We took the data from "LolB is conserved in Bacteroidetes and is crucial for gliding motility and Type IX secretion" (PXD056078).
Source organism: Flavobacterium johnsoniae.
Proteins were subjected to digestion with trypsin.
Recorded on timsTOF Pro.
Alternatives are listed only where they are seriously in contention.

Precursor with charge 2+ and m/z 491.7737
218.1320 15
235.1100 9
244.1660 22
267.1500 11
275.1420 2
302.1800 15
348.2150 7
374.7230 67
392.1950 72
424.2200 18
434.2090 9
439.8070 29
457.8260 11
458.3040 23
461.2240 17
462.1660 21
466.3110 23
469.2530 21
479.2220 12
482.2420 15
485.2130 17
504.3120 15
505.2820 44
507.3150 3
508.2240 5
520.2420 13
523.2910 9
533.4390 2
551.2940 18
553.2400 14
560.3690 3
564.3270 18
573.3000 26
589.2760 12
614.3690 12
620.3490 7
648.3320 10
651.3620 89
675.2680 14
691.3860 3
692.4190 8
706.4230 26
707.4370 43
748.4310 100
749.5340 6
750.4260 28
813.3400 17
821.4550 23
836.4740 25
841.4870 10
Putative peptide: FSPFFIPK
Assignment confidence: likely
Close rivals: -
Precursor neutral mass: 981.533 Da
Assignments: b2 (235.1100), y2 (244.1660), y6++ (374.7230), internal PFF (392.1950), b4-H2O (461.2240), b4 (479.2220), y4 (504.3120), internal PFFI (505.2820), y6 (748.4310)